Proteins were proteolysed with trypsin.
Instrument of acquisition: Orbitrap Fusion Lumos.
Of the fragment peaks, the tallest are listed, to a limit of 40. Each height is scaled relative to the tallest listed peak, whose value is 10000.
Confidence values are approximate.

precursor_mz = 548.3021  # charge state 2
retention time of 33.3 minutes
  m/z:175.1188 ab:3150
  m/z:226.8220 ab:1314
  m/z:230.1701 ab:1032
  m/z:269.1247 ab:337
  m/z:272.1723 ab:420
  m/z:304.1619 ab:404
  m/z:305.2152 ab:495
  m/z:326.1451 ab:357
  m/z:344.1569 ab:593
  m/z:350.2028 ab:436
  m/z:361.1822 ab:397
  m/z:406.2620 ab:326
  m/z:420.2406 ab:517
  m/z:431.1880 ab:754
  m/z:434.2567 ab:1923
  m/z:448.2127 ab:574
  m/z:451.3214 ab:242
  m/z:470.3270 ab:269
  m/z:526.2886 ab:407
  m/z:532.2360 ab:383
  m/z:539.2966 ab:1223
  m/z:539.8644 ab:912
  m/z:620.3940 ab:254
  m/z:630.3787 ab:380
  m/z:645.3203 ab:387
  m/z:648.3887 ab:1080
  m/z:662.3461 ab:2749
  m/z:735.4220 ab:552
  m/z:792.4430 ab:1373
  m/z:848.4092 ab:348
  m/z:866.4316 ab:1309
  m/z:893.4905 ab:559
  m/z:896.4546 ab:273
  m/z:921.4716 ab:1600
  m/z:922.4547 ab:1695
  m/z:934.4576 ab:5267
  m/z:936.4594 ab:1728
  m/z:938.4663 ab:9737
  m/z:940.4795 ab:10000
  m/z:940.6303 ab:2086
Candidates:
1) [+304.2071]-ELTSGER | 99%
Monoisotopic mass: 1094.5892 Da
Intensity explained: 29%
Bond coverage: 5 of 6
Measured neutral mass: 1094.590 Da
Residues the ladder does not order: L2-T3
Identified fragments:
ion	m/z
y_1	175.1188
y_2	304.1619
whole tag	305.2152
y_3-NH3	344.1569
y_3	361.1822
a_1	406.2620
y_4-NH3	431.1880
b_1	434.2567
y_4	448.2127
y_5-NH3	532.2360
p-H2O^2	539.2966
a_3	620.3940
b_3-H2O	630.3787
y_6-NH3	645.3203
b_3	648.3887
y_6	662.3461
b_4	735.4220
b_5	792.4430